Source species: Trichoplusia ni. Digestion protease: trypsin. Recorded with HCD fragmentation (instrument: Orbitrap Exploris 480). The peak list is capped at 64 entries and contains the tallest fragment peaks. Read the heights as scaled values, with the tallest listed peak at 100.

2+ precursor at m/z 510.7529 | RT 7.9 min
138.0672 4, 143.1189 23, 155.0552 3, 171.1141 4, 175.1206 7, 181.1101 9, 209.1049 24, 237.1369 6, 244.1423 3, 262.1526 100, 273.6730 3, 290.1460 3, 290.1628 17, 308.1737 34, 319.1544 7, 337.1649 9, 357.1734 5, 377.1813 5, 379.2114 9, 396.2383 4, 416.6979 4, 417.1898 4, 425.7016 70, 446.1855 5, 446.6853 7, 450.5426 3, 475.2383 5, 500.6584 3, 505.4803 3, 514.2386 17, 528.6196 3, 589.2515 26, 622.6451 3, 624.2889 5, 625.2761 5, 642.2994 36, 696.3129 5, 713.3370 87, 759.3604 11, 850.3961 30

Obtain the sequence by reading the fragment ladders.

The neutral mass is 1019.491 Da for the 2+ precursor at m/z 510.7529.

y ions read from the C-terminal end; the starting point is water plus a proton (19.018):
y1 175.1206: +156.1028 = R
y2 262.1526: +87.0320 = S
y3 377.1813: +115.0287 = D
y4 514.2386: +137.0573 = H
y5 642.2994: +128.0608 = Q
y6 713.3370: +71.0376 = A
y7 850.3961: +137.0591 = H
What remains between the final y ion and the whole peptide (MH+)? 170.10 = tentatively A + V, or G + L/I, order unknown

The b ladder begins at 1.007 (a proton) and is read from the N-terminus:
b2 171.1141: +170.1068 = tentatively A + V, or G + L/I, order unknown
b3 308.1737: +137.0596 = H
b4 379.2114: +71.0377 = A
b 759.3604: +380.1490 = unidentified residues
Last b ion to whole peptide (MH+, less water): 243.13 = tentatively D + K, or R + S, order unknown

From these steps alone: <gap 170.1068>HAQHDSR.

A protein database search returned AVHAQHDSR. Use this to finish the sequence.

170.1068 = AV (calculated 170.106)
Total: 1019.490 Da calculated, 1019.491 Da from the precursor.

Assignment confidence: 99%
Explained peaks: {"175.1206": "y1 +R", "262.1526": "y2 +S", "377.1813": "y3 +D", "514.2386": "y4 +H", "642.2994": "y5 +Q", "713.3370": "y6 +A", "357.1734": "y6²⁺", "850.3961": "y7 +H", "425.7016": "y7²⁺", "475.2383": "y8²⁺ +V", "171.1141": "b2 +AV", "308.1737": "b3 +H", "379.2114": "b4 +A", "759.3604": "b7 +QHD", "244.1423": "y2-H2O", "624.2889": "y5-H2O", "625.2761": "y5-NH3", "696.3129": "y6-NH3", "416.6979": "y7-H2O²⁺", "417.1898": "y7-NH3²⁺", "290.1628": "b3-H2O", "143.1189": "a2", "181.1101": "internal HA-CO", "209.1049": "internal HA", "237.1369": "internal VH", "337.1649": "internal HAQ"}